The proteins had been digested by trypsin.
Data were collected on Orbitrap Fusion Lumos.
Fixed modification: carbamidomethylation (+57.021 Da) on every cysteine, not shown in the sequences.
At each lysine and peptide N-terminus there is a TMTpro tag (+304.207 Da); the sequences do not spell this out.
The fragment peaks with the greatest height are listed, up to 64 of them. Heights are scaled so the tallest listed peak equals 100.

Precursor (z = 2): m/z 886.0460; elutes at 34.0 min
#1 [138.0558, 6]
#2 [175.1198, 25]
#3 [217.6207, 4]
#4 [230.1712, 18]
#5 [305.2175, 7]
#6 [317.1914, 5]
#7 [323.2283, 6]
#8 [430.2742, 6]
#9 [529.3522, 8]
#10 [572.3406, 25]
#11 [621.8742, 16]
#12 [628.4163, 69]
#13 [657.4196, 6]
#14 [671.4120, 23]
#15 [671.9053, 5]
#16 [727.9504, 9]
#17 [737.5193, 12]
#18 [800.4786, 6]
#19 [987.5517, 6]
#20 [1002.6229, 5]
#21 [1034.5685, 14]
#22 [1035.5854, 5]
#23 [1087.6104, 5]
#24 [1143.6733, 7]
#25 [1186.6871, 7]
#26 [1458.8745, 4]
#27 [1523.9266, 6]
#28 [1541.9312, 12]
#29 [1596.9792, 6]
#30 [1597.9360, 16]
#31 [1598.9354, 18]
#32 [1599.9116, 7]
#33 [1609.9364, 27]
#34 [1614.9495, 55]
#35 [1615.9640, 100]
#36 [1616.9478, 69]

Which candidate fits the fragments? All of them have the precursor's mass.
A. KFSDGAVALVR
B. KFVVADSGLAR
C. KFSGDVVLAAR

Select C (KFSGDVVLAAR).

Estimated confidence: confident, 99%
Explained peaks:
175.1198  y1
317.1914  y3
430.2742  y4
529.3522  y5
628.4163  y6
1034.5685  y10
737.5193  b1
1143.6733  b5
572.3406  b5^2
621.8742  b6^2
671.4120  b7^2
727.9504  b8^2
1596.9792  b10
305.2175  tag ion